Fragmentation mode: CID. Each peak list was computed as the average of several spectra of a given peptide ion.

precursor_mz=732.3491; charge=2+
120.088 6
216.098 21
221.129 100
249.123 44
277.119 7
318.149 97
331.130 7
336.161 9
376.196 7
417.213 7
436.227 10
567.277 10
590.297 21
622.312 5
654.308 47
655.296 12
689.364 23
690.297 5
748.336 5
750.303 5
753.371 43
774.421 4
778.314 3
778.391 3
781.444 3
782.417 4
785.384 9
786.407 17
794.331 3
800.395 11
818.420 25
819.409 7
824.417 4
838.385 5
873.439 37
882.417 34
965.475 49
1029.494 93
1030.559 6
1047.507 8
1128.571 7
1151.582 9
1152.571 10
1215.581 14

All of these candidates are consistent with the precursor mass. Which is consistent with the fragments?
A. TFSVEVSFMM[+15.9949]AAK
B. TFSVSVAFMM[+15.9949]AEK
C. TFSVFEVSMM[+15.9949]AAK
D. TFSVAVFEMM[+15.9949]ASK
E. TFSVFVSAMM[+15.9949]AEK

(C)
Matched b and y ions stand at 7 for A, 5 for B, 10 for C, 5 for D and 6 for E.

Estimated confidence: 0.95
Assignments: 221.129: a2 | 249.123: b2 | 277.119: int FE | 318.149: b3-18 | 336.161: b3 | 376.196: int VFE | 417.213: b4-18 | 436.227: y4 | 567.277: y5 | 590.297: y6-64 | 654.308: y6 | 753.371: y7 | 818.420: y8-64 | 882.417: y8 | 1029.494: y9 | 1128.571: y10 | 1151.582: y11-64 | 1152.571: y11-64 isotope | 1215.581: y11